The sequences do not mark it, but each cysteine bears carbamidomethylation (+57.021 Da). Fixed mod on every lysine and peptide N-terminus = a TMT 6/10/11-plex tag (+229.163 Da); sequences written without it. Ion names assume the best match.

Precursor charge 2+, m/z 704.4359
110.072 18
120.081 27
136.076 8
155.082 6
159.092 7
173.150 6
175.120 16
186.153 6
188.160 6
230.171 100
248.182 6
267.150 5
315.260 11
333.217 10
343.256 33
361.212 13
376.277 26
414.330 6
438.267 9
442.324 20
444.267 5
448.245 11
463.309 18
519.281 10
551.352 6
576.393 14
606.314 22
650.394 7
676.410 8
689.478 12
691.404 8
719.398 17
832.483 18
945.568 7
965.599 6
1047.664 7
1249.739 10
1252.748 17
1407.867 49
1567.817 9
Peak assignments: [(230.171, "whole tag"), (333.217, "a1+"), (361.212, "b1+"), (376.277, "y1+"), (448.245, "b2+"), (463.309, "y2+"), (519.281, "b3+"), (576.393, "y3+"), (606.314, "b4+"), (689.478, "y4+"), (691.404, "a5+"), (719.398, "b5+"), (832.483, "b6+"), (945.568, "b7+"), (1047.664, "y8+"), (1407.867, "precursor+")]
Sequence: MSASILLSK, probability 99%
Modifications: only the fixed ones
Chemical formula: C57[13C]8H116N12[15N]2O17S
Calculated mass: 1406.8573 Da
Backbone bonds with an ion: 8 of 8
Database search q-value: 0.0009
Residues whose order the peaks leave open: none

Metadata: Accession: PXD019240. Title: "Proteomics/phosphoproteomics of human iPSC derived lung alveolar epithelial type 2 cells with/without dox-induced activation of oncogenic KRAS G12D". Organism: Homo sapiens. Sample conditions: strain: iPSC line with NKX2-1 GFP and SFTPC tdTomato reporters; material: iPSC-derived alveolar epithelial type 2 cells; genotype: doxycycline-inducible KRAS G12D in AAVS1; extract: whole proteome; tmt mix: doxycycline vs vehicle. Digested with trypsin. The instrument in this experiment was Q Exactive HF-X. The peak lists were processed by MaxQuant, which moves fragments of known charge to their 1+ m/z.